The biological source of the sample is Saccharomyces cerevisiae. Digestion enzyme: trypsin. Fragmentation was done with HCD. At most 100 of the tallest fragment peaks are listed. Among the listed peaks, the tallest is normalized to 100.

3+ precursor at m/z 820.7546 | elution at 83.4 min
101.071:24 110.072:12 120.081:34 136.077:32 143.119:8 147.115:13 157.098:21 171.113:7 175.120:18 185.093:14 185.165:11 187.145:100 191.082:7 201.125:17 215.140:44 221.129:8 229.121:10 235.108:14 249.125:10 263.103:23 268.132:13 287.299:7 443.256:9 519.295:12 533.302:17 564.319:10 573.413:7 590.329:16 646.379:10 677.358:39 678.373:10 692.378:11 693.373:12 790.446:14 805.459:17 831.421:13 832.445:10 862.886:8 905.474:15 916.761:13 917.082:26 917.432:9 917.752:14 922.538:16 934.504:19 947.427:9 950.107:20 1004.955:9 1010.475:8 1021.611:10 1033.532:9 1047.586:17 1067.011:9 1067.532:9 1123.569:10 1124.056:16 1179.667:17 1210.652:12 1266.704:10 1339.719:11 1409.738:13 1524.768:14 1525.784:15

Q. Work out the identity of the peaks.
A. 175.120 -> y_1 +R; 564.319 -> y_4 +EFI; 692.378 -> y_5 +Q; 805.459 -> y_6 +L; 934.504 -> y_7 +E; 1047.586 -> y_8 +L; 1210.652 -> y_9 +Y; 1409.738 -> y_11 +AQ; 1524.768 -> y_12 +N[+0.9840]; 831.421 -> y_13^2 +H; 1067.011 -> y_17^2; 1123.569 -> y_18^2 +L; 215.140 -> b_2 +TL; 443.256 -> b_4 +LD; 187.145 -> a_2; 101.071 -> immonium Q; 110.072 -> immonium H; 120.081 -> immonium F; 136.077 -> immonium Y; 1525.784 -> y_12+i

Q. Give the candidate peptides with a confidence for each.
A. TLLDIDQHN[+0.9840]AQYLELQEFIR, probability 95%

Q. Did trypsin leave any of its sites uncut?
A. No.

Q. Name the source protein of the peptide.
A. Small ribosomal subunit protein mS27 (MRP13, P12686), residues 283 to 302.

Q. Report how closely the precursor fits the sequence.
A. Taking 820.7517 as the calculated m/z, the error equals +3.5 ppm.

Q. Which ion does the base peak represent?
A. Peak m/z 187.145 -> a_2: the first 2 residues (TL), charge 1+, minus CO.